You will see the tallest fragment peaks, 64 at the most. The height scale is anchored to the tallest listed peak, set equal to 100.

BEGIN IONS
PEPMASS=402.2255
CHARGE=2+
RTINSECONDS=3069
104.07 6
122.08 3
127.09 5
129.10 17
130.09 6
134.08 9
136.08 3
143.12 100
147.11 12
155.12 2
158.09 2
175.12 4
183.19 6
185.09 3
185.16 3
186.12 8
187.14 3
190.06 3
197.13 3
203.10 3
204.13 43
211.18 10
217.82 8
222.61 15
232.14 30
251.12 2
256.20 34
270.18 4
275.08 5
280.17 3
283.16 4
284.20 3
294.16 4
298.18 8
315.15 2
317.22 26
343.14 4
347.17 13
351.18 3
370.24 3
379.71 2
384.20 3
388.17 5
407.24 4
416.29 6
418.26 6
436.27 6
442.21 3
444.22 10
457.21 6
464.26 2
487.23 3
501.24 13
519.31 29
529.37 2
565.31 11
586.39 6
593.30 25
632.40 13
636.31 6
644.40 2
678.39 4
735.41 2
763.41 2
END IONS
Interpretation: [Carbamidomethyl]-C[Carbamidomethyl]GLVIGK [0.90]
Precursor mass error: -0.8 ppm | Share of listed intensity explained: 24% | Bonds covered: 6 of 6 | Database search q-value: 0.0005 | Protein match: Far upstream element-binding protein 3 (FUBP3, Q96I24) | Species: Homo sapiens | Neutral mass: 802.436 Da
Fragment ions: y(2) 204.13 | y(3) 317.22 | y(1)-H2O 129.10 | y(1) 147.11 | y(2)-H2O 186.12 | y(4) 416.29 | y(1)-NH3 130.09 | y(6) 586.39 | b(2) 275.08 | b(3) 388.17 | a(1) 190.06 | b(4) 487.23 | y(5) 529.37

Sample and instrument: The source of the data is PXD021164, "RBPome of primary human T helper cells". Sample species: Homo sapiens. Sample conditions: material: CD4+ T helper cells (TH0 culture); treatment: UV crosslinking; extract: oligo-dT RNA interactome capture eluate, RNase treated. Proteins were subjected to digestion with trypsin. Acquisition details: instrument Q Exactive HF, fragmentation HCD.